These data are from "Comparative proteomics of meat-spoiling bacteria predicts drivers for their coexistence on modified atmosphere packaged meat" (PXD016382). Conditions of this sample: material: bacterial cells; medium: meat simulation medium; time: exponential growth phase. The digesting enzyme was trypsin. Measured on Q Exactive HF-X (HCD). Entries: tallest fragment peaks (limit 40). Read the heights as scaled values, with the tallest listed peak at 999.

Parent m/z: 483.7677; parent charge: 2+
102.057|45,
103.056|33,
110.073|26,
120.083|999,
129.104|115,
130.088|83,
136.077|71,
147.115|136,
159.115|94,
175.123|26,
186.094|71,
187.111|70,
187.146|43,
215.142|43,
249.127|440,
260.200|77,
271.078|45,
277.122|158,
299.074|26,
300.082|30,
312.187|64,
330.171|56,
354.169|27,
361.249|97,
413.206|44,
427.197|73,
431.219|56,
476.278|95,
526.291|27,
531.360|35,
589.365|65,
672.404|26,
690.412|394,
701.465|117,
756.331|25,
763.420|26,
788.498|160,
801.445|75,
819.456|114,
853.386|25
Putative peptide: FETLDTLK
Certainty: 99%
Molecular formula: C44H71N9O15
Calculated mass: 965.5070 Da
Precursor error: +14.4 ppm
Matched intensity: 74%
Backbone bonds with an ion: 7 of 7
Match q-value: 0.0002
Protein match: Chromosome partition protein Smc (smc, A0A9Q3SZ95)
Position in protein: 222-229
Species: Leuconostoc gasicomitatum
Neutral mass: 965.521 Da
Stretches of unproven order: none
Fragment ions: 120.083 (F immonium), 249.127 (a2), 690.412 (y6), 277.122 (b2), 147.115 (y1), 129.104 (y1-18), 819.456 (y7), 361.249 (y3), 476.278 (y4), 130.088 (y1-17), 260.200 (y2), 801.445 (y7-18), 589.365 (y5), 431.219 (internal TLDT), 330.171 (internal TLD), 102.057 (E immonium), 187.146 (internal TL-28), 215.142 (internal TL), 672.404 (y6-18)